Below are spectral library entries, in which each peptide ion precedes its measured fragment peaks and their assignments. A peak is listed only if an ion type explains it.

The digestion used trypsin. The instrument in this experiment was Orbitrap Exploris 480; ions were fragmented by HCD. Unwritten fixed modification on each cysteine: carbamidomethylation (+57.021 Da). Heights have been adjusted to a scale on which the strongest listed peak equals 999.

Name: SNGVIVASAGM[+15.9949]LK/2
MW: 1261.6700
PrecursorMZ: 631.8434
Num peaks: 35
129.1020 716 y1-H2O
130.0862 127 y1-NH3
147.1127 330 y1
174.0874 53 a2
185.0556 58 b2-NH3
202.0820 391 b2
240.1338 62 int. VAS-H2O
241.0928 135 b3-H2O
242.0763 49 b3-NH3
258.1438 60 int. VAS
259.1033 999 b3
260.1960 159 y2
270.1798 62 int. GVI
271.1420 76 int. NGV
276.1003 51 int. AGM[+15.9949]
330.1774 235 a4
340.1615 131 b4-H2O
341.1442 155 b4-NH3
358.1698 295 b4
400.2543 63 y4-CH4SO
453.2452 56 b5-H2O
454.2291 79 b5-NH3
464.2542 123 y4
535.2899 110 y5
558.3260 143 y6-CH4SO
622.3224 321 y6
623.3337 102 precursor-NH3^2
629.3615 287 y7-CH4SO
693.3594 548 y7
728.4292 424 y8-CH4SO
792.4275 629 y8
841.5134 505 y9-CH4SO
905.5113 577 y9
997.6000 61 y11-CH4SO
1061.5964 62 y11
Reliability: 99%

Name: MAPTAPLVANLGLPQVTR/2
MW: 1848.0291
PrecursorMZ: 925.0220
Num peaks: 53
169.0953 17 int. AP
171.1125 49 int. VA
175.0903 34 a2
175.1189 29 y1
181.0972 164 int. PT-H2O
183.1494 47 int. PL-CO
198.1231 12 int. PQ-CO
199.1076 80 int. PT
203.0853 39 b2
211.1438 76 int. PL
226.1190 31 int. PQ
252.1343 239 int. APT-H2O
270.1446 118 int. APT
276.1650 26 y2
282.1786 17 int. APL
300.1357 18 b3
310.2128 62 int. PLV
325.1877 13 int. PQV
341.1816 41 int. APTA
373.1870 15 a4
375.2323 13 y3
381.2523 44 int. APLV
383.1742 57 b4-H2O
396.2228 32 int. GLPQ
401.1843 48 b4
444.2278 41 a5
454.2118 94 b5-H2O
472.2222 56 b5
480.2815 36 int. PTAPL
495.2895 18 int. PLVAN
579.3483 29 int. PTAPLV
583.3188 34 y5-NH3
600.3458 249 y5
608.3719 26 int. PLVANL
632.3774 11 y12-NH3^2
689.4142 85 y13^2
713.4321 41 y6
724.9322 15 y14^2
770.4518 257 y7
781.4279 11 b8
814.9781 11 y16-H2O^2
823.9827 47 y16^2
883.5331 91 y8
997.5787 190 y9
1051.5812 13 y10-NH3
1068.6160 391 y10
1079.5824 13 b11
1167.6868 174 y11
1280.7794 55 y12
1377.8219 999 y13
1448.8558 84 y14
1549.8975 47 y15
1646.9608 31 y16
Reliability: 99%

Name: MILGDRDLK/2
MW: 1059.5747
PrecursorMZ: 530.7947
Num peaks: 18
129.1021 642 y1-H2O
130.0861 271 y1-NH3
147.1129 837 y1
217.1367 999 a2
245.1319 185 b2
257.1608 103 y4-H2O^2
260.1967 234 y2
375.2258 43 y3
385.2189 122 int. RDL
408.7304 67 y7^2
465.2764 41 y8^2
685.3638 36 y6-H2O
703.3723 335 y6
798.4470 53 y7-H2O
799.4331 63 y7-NH3
801.3903 201 b7
816.4575 766 y7
929.5404 133 y8
Reliability: 99%